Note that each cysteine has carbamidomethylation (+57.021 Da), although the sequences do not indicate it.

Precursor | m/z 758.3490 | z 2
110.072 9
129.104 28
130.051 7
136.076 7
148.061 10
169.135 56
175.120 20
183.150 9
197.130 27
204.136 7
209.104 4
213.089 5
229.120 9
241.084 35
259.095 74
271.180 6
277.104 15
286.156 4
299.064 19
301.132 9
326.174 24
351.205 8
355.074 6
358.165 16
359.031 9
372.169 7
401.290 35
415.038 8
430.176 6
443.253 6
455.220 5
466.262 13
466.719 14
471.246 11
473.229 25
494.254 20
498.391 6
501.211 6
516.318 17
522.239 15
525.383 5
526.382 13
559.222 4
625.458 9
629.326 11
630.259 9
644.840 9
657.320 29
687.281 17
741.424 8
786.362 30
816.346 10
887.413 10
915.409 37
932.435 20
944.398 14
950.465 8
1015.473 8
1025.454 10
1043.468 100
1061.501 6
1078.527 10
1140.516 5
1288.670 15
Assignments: 148.06 y1, 277.10 y2, 473.23 y4, 286.16 b2, 494.25 b4, 657.32 b5, 786.36 b6, 915.41 b7, 1043.47 b8, 522.24 b8^2+, 1140.52 b9, 130.05 y1-H2O, 259.10 y2-H2O, 358.17 y3-H2O, 455.22 y4-H2O, 1025.45 b8-H2O, 466.26 a4, 629.33 a5, 887.41 a7, 1015.47 a8, 169.14 internal PV-CO, 197.13 internal PV, 209.10 internal AH, 229.12 internal VE, 301.13 internal HY, 326.17 internal PVE, 372.17 internal AHY, 430.18 internal HYE, 501.21 internal AHYE, 559.22 internal HYEE, 110.07 H immonium, 136.08 Y immonium
Top hit: VWAHYEEQPVEE [confident, 99%]
Chemical formula: C69H94N16O23; Calculated monoisotopic mass: 1514.6678 Da; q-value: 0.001; Species: Homo sapiens; Precursor neutral mass: 1514.683 Da; Order not shown by the fragments: V1-W2, A3-H4

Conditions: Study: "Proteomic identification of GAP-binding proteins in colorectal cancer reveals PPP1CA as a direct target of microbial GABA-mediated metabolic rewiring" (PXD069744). organism=Homo sapiens. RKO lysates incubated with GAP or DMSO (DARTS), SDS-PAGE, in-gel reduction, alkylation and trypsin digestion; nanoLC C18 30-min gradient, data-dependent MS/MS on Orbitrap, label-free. Digested with trypsin. Spectra were acquired by HCD fragmentation; the instrument was Orbitrap Fusion Lumos.